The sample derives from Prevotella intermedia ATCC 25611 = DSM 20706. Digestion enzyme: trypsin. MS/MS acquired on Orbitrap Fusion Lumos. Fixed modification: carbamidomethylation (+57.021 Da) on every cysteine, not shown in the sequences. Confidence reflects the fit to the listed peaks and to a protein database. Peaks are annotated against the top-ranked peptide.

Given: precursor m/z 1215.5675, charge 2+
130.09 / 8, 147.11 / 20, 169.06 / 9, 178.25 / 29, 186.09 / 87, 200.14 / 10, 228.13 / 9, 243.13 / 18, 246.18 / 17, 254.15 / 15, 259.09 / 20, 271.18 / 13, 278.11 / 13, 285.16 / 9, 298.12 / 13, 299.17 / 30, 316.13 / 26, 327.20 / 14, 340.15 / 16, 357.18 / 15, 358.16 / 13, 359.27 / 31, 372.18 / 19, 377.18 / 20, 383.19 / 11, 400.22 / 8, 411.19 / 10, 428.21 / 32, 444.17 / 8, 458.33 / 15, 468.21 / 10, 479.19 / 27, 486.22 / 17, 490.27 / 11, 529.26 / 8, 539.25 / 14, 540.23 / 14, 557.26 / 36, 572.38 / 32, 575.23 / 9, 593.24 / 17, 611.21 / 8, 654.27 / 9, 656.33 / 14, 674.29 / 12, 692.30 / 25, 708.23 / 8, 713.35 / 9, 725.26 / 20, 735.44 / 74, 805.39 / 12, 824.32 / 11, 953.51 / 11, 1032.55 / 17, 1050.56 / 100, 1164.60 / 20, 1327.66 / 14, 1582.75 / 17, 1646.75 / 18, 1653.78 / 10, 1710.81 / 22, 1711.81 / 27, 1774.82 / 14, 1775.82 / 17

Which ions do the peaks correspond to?
130.09 → y1-NH3
147.11 → y1
169.06 → b2-NH3
186.09 → b2
200.14 → NI-CO internal
228.13 → NI internal
243.13 → IE internal
246.18 → y2
259.09 → EE internal
271.18 → a3
278.11 → YN internal
285.16 → VGAG internal
299.17 → b3
316.13 → PW[Dioxidation] internal
327.20 → NVL internal
340.15 → EEV-H2O internal
357.18 → NIE internal
358.16 → EEV internal
359.27 → y3
372.18 → IEE internal
377.18 → YNV internal
400.22 → a4
411.19 → b4-NH3
428.21 → b4
458.33 → y4
479.19 → PW[Dioxidation]Y internal
486.22 → NIEE internal
490.27 → YNVL internal
529.26 → a5
539.25 → b5-H2O
540.23 → b5-NH3
557.26 → b5
572.38 → y5
593.24 → YNPW[Dioxidation] internal
656.33 → b6
692.30 → PW[Dioxidation]YNV internal
713.35 → b7
735.44 → y6
805.39 → PW[Dioxidation]YNVL internal
953.51 → y7
1050.56 → y8
1164.60 → y9
1327.66 → y10
1582.75 → y13-CH4SO
1646.75 → y13
1710.81 → y15-CH4SO
1711.81 → y15-CH4SO+i
1774.82 → y15
1775.82 → y15+i

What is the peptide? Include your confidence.
1) ANIEEVGAGDM[Oxidation]YNPW[Dioxidation]YNVLVK - 90%

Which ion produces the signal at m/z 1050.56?
m/z 1050.56 is identified as y8, representing the last 8 residues (PWYNVLVK), charge 1+.